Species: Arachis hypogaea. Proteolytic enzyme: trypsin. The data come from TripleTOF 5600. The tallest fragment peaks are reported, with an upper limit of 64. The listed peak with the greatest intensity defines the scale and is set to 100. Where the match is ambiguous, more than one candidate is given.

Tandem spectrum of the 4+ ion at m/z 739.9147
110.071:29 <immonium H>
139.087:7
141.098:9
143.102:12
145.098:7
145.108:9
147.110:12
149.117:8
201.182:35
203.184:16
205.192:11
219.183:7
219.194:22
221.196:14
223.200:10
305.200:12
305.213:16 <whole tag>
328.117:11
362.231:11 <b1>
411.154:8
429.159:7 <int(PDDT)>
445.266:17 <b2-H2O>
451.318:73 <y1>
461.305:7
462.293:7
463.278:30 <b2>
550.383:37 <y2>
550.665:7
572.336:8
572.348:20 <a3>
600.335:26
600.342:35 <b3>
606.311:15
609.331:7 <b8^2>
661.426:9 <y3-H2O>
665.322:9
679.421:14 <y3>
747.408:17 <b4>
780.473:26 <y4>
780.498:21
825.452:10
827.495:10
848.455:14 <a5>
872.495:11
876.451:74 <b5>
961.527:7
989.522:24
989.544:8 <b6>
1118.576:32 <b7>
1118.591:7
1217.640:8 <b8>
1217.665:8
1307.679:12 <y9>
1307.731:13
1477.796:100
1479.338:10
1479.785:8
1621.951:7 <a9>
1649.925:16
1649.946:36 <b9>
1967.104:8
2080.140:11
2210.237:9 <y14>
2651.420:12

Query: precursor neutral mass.
2955.630 Da, obtained as 4 × (m/z − 1.00728).

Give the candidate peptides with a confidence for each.
[iTRAQ8plex]-GTHFEIEVK[iTRAQ8plex]PDDTVTEVK[iTRAQ8plex] (very strong, 99%)

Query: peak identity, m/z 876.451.
mz=876.451; ion=b5; description=the first 5 residues (GTHFE), charge 1+